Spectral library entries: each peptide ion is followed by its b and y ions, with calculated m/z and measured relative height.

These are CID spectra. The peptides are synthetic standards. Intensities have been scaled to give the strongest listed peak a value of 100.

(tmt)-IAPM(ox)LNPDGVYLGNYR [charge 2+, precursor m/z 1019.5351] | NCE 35
343.25 Th / 11 = b1;
414.29 Th / 22 = b2;
785.39 Th / 11 = y6;
885.51 Th / 11 = b6;
941.48 Th / 100 = y8;
1097.59 Th / 33 = b8;
1153.56 Th / 28 = y10;
1154.61 Th / 17 = b9;
1267.61 Th / 11 = y11;
1624.78 Th / 22 = y14;
1695.82 Th / 11 = y15

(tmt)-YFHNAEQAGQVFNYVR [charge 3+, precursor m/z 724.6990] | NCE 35
274.19 Th / 3 = y2;
339.18 Th / 10 = b3^2;
393.23 Th / 4 = b1;
396.21 Th / 47 = b4^2;
431.72 Th / 30 = b5^2;
437.25 Th / 6 = y3;
496.25 Th / 56 = b6^2;
540.30 Th / 12 = b2;
551.29 Th / 34 = y4;
560.27 Th / 76 = b7^2;
591.31 Th / 3 = y10^2;
595.79 Th / 100 = b8^2;
624.30 Th / 40 = b9^2;
677.36 Th / 22 = b3;
688.33 Th / 80 = b10^2;
691.35 Th / 1 = y12^2;
698.36 Th / 59 = y5;
737.87 Th / 35 = b11^2;
791.40 Th / 8 = b4;
797.43 Th / 38 = y6;
811.40 Th / 13 = b12^2;
862.44 Th / 8 = b5;
868.42 Th / 14 = b13^2;
890.43 Th / 2 = y15^2;
925.49 Th / 17 = y7;
949.95 Th / 16 = b14^2;
982.51 Th / 70 = y8;
991.48 Th / 15 = b6;
999.49 Th / 15 = b15^2;
1053.55 Th / 41 = y9;
1119.54 Th / 3 = b7;
1181.61 Th / 18 = y10;
1190.58 Th / 1 = b8;
1247.60 Th / 2 = b9;
1310.65 Th / 8 = y11;
1381.69 Th / 3 = y12

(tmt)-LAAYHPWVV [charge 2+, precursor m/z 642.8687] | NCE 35
343.25 Th / 2 = b1;
393.23 Th / 13 = b5^2;
403.23 Th / 2 = y3;
414.29 Th / 2 = b2;
441.76 Th / 11 = b6^2;
485.33 Th / 7 = b3;
500.29 Th / 37 = y4;
534.80 Th / 47 = b7^2;
584.33 Th / 88 = b8^2;
648.39 Th / 19 = b4;
785.45 Th / 100 = b5;
942.48 Th / 1 = y8

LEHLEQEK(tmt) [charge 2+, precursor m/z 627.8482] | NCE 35
375.69 Th / 1 = b6^2;
376.28 Th / 17 = y1;
380.19 Th / 20 = b3;
440.21 Th / 1 = b7^2;
493.28 Th / 12 = b4;
505.32 Th / 22 = y2;
506.78 Th / 100 = y6^2;
571.31 Th / 8 = y7^2;
622.32 Th / 3 = b5;
633.38 Th / 7 = y3;
750.38 Th / 9 = b6;
762.42 Th / 45 = y4;
875.50 Th / 23 = y5;
879.42 Th / 9 = b7;
1012.56 Th / 2 = y6